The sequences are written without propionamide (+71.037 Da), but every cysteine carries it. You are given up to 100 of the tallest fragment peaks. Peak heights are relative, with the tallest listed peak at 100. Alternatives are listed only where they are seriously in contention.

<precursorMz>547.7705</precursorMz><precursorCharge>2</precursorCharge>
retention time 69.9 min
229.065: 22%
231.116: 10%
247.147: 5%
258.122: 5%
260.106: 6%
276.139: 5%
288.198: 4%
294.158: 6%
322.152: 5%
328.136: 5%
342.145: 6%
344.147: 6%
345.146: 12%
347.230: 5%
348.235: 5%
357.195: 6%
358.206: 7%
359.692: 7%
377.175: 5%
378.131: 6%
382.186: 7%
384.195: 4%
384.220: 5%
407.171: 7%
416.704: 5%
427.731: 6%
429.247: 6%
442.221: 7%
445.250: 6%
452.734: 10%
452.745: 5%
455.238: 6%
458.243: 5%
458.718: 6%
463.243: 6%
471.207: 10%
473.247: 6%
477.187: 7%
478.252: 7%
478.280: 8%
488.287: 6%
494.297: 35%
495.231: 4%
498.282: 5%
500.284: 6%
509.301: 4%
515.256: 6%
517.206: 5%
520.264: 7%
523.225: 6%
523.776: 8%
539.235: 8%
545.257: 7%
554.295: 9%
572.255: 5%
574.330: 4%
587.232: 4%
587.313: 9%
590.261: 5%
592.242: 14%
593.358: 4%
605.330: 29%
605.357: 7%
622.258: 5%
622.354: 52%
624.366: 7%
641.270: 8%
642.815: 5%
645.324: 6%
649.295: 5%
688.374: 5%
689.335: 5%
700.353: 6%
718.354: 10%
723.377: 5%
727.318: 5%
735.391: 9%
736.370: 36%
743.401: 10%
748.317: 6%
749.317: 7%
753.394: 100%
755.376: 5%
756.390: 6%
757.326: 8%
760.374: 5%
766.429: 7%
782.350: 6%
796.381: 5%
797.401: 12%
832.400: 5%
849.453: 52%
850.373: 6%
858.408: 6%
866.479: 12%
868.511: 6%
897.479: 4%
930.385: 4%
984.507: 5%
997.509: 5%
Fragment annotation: {"229.065": "b2", "260.106": "MQ internal", "342.145": "b3", "347.230": "y3", "407.171": "MQF internal", "494.297": "y4", "605.330": "y5-NH3", "622.354": "y5", "735.391": "y6-H2O", "736.370": "y6-NH3", "748.317": "b6", "753.394": "y6", "849.453": "y7-NH3", "866.479": "y7", "997.509": "y8"}
Leading candidate: D(-18.01)MLMQFVTK
Est. probability: 90%
Modified residues: dehydration on D1
Molecular formula: C49H79N11O13S2
Matched intensity: 42%
Cleavages seen: 6 of 8
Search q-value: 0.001
Source protein: Dynamin-1 (DNM1, Q05193)
Location: 158-166
Organism: Homo sapiens
Order taken from the database: V7-K9

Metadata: Sample organism: Homo sapiens. Sample details: material: cerebral cortex; clinical group: chronic traumatic encephalopathy; extract: sarkosyl-insoluble fraction. Digestion: trypsin. Measurements were performed with timsTOF Pro as the instrument.